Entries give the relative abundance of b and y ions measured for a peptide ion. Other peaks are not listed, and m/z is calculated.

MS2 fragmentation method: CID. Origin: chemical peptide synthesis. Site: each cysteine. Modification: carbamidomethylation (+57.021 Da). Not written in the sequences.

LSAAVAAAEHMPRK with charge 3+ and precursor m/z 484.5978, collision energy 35
[201.123,12] <b2>
[272.160,2] <b3>
[334.687,1] <y5(2+)>
[343.198,5] <b4>
[399.208,4] <y6(2+)>
[400.267,4] <y3>
[434.727,4] <y7(2+)>
[442.266,8] <b5>
[461.243,1] <b10(2+)>
[470.245,7] <y8(2+)>
[505.764,26] <y9(2+)>
[513.303,1] <b6>
[526.763,1] <b11(2+)>
[531.307,2] <y4>
[555.298,26] <y10(2+)>
[584.340,4] <b7>
[590.816,26] <y11(2+)>
[626.335,100] <y12(2+)>
[653.340,4] <b13(2+)>
[655.377,2] <b8>
[668.366,2] <y5>
[669.851,48] <y13(2+)>
[868.446,2] <y7>

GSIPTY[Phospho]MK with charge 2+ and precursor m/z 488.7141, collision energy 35
[258.145,7] <b3>
[360.145,19] <y5(2+)>
[416.687,20] <y6(2+)>
[456.245,1] <b5>
[460.203,3] <y7(2+)>
[622.231,1] <y4>
[719.283,100] <y5>
[832.367,2] <y6>

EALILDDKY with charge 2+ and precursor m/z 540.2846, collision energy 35
[182.081,11] <y1>
[201.087,4] <b2>
[310.176,6] <y2>
[314.171,10] <b3>
[383.703,3] <y6(2+)>
[425.203,17] <y3>
[427.255,13] <b4>
[440.245,6] <y7(2+)>
[449.748,10] <b8(2+)>
[653.314,100] <y5>
[655.366,3] <b6>
[766.398,22] <y6>
[770.393,2] <b7>
[879.482,7] <y7>
[898.488,13] <b8>

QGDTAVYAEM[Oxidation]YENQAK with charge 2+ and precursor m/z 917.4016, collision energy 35
[301.114,2] <b3>
[346.208,1] <y3>
[402.162,2] <b4>
[460.251,9] <y4>
[473.199,4] <b5>
[572.267,10] <b6>
[589.294,7] <y5>
[681.306,2] <y11(2+)>
[735.331,10] <b7>
[752.357,11] <y6>
[767.348,2] <y13(2+)>
[806.368,6] <b8>
[853.372,5] <y15(2+)>
[899.393,38] <y7>
[935.411,3] <b9>
[1028.435,27] <y8>
[1082.446,6] <b10>
[1099.472,49] <y9>
[1245.509,8] <b11>
[1262.536,100] <y10>
[1361.604,25] <y11>
[1374.552,7] <b12>
[1432.641,7] <y12>
[1488.595,3] <b13>
[1533.689,3] <y13>
[1616.653,2] <b14>
[1687.690,4] <b15>

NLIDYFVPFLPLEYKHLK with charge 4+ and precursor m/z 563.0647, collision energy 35
[228.134,2] <b2>
[462.271,100] <y11(3+)>
[495.294,4] <y12(3+)>
[619.309,2] <b5>
[644.377,2] <y10(2+)>
[674.708,15] <y16(3+)>
[692.903,52] <y11(2+)>
[742.437,3] <y12(2+)>
[766.377,24] <b6>
[865.445,10] <b7>
[897.503,1] <y14(2+)>

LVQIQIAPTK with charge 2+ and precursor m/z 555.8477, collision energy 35
[213.160,16] <b2>
[248.160,2] <y2>
[329.200,1] <y6(2+)>
[341.218,31] <b3>
[345.213,100] <y3>
[385.742,1] <y7(2+)>
[416.250,94] <y4>
[449.771,56] <y8(2+)>
[454.302,17] <b4>
[499.306,7] <y9(2+)>
[529.334,29] <y5>
[582.361,17] <b5>
[657.393,42] <y6>
[695.445,61] <b6>
[766.482,94] <b7>
[770.477,57] <y7>
[863.535,2] <b8>
[898.536,76] <y8>
[964.583,8] <b9>
[997.604,3] <y9>